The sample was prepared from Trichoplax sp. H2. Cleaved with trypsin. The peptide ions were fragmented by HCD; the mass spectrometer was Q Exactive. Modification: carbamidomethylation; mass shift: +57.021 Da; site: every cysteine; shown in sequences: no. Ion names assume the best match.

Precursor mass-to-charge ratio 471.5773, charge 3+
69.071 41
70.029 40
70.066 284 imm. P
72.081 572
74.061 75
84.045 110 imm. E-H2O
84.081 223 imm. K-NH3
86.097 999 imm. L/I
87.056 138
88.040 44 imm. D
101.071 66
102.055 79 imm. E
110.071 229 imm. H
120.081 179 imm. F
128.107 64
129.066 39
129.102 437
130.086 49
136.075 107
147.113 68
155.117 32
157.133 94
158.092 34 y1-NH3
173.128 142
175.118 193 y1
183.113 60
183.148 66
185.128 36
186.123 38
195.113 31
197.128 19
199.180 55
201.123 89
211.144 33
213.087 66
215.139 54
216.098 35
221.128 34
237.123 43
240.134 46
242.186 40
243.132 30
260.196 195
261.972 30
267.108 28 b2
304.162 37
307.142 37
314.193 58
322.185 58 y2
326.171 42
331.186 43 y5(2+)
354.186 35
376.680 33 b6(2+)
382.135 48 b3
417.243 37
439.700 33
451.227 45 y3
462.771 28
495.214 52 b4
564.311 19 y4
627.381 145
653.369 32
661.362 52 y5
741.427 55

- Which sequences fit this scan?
  HEDLKEPLEFR (99%)

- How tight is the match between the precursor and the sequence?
  theoretical_mz=471.5771; error=+0.3 ppm.

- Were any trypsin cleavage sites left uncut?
  n = 1; after K5.

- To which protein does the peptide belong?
  Transcription elongation factor SPT5 (TRIADDRAFT_32870, B3SBS3, Trichoplax adhaerens), residues 279 to 289.

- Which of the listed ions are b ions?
  b2, b3, b4 and b6.